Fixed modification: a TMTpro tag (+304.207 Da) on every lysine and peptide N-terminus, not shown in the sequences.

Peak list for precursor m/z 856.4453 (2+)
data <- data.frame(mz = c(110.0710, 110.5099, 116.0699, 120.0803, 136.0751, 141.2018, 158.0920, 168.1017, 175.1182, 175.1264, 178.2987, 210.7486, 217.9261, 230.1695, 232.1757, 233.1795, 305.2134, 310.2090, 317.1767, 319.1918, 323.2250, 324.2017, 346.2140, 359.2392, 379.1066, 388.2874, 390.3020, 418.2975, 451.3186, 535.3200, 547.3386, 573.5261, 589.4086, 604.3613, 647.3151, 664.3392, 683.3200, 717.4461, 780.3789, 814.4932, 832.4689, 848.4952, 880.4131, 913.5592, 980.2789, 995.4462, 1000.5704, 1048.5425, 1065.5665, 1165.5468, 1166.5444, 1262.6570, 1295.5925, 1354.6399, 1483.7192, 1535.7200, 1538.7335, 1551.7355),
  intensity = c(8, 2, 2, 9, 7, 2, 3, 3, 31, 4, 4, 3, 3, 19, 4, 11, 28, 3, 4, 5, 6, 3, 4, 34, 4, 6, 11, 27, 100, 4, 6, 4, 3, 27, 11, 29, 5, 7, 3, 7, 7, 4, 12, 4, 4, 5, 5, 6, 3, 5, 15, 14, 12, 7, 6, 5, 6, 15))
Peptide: LEGLDTDW(+3.99)DALR
Match probability: 0.90
Modified residues: oxidation to kynurenine on W8 | Elemental formula: C68[13C]7H119N17[15N]2O26 | Theoretical neutral mass: 1710.8749 Da | Error: +0.7 ppm | Share of listed intensity explained: 42% | Taxon: Mus musculus | Order not fixed by the main ion series: T6-D7, W8-D9, A10-L11
Fragment ions: 175.12 is y1 | 359.24 is y3 | 664.34 is y5 | 880.41 is y7 | 995.45 is y8 | 1165.55 is y10 | 418.30 is b1 | 547.34 is b2 | 604.36 is b3 | 717.45 is b4 | 832.47 is b5 | 1048.54 is b7 | 158.09 is y1-17 | 647.32 is y5-17 | 390.30 is a1 | 305.21 is intact tag

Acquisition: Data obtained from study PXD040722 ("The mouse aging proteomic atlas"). This sample is of Mus musculus origin. Sample conditions: strain: C57BL/6J; genotype: wild type; mixed in run: ages 6, 15, 24 and 30 months. The proteins were cleaved with trypsin. Acquired on Orbitrap Fusion Lumos.